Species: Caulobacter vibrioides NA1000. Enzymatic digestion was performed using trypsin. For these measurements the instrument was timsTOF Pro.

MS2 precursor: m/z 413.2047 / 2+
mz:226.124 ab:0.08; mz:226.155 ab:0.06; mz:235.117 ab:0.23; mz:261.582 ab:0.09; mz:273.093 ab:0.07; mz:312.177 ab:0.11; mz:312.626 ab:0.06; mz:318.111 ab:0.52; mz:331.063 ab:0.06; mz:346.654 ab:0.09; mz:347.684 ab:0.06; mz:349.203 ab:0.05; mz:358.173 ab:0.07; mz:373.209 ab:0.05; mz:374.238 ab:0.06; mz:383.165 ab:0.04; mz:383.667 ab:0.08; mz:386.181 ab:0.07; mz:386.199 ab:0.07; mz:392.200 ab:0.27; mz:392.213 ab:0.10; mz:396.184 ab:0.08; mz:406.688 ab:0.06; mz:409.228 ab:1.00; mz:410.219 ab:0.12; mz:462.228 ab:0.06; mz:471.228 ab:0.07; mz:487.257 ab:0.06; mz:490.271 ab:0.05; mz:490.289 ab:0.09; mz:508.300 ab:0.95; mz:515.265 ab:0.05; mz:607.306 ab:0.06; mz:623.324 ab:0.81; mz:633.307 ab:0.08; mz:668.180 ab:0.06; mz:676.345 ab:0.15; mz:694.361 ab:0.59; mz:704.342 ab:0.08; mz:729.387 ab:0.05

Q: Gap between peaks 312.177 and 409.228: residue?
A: A residue mass of 97.053, that of proline (P), matches the observed gap of 97.051.

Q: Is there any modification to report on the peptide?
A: Negative.

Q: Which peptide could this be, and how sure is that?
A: MADVPHR (99%)

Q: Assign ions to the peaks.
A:
  235.117 internal-PH
  312.177 y2+
  318.111 b3+
  347.684 y6++
  392.200 y3-NH3+
  409.228 y3+
  490.289 y4-H2O+
  508.300 y4+
  623.324 y5+
  676.345 y6-H2O+
  694.361 y6+

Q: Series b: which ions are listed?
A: b3.

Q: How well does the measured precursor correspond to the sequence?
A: The calculated m/z comes out at 413.2054, for an error of -1.8 ppm.